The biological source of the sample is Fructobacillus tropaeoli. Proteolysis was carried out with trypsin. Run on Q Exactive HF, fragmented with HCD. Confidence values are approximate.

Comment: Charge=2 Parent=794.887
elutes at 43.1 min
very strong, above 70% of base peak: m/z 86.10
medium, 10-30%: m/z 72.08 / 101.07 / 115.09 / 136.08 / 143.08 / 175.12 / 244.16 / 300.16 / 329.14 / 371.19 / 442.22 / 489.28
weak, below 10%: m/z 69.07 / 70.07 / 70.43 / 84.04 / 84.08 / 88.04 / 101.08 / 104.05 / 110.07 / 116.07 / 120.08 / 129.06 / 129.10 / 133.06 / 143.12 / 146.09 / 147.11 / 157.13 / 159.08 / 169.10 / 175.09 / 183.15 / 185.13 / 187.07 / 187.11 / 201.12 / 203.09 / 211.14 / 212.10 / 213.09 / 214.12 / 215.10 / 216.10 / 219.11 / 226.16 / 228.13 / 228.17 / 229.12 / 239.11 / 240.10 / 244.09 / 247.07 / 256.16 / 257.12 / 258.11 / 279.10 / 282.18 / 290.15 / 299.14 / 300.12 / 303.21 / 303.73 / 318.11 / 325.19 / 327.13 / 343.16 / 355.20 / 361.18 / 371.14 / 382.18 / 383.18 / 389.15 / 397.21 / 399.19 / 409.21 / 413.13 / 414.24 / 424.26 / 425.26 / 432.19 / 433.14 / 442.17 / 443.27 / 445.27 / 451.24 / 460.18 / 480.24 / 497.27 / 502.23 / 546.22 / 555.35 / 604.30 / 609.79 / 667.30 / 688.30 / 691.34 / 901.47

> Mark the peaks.
70.07  imm. P
84.08  imm. K-NH3
86.10  imm. L/I
88.04  imm. D
104.05  imm. M
115.09  a2
143.08  b2
157.13  internal AI-CO
159.08  internal DA-CO
175.09  internal AM-CO
175.12  y1
183.15  internal PL-CO
185.13  internal AI
187.07  internal DA
201.12  internal LS
203.09  internal AM
211.14  internal PL
213.09  internal N(deam)P
228.17  a3
229.12  internal ID
247.07  internal MN(deam)
256.16  b3
290.15  y2
300.16  internal AID
318.11  internal DAM
361.18  y3
371.19  b4
414.24  a5
433.14  internal DAMN(deam)
442.22  b5
451.24  y8^2
489.28  y4
604.30  y5
609.79  y11^2
688.30  b7
691.34  y6
901.47  y8

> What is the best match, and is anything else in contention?
AAIDAMN(deam)PLSDKADR - 0.90

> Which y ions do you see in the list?
y1, y2, y3, y4, y5, y6, y8 and y11.

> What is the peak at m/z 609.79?
The identity of the m/z 609.79 peak is y11^2: the last 11 residues (AMNPLSDKADR), charge 2+.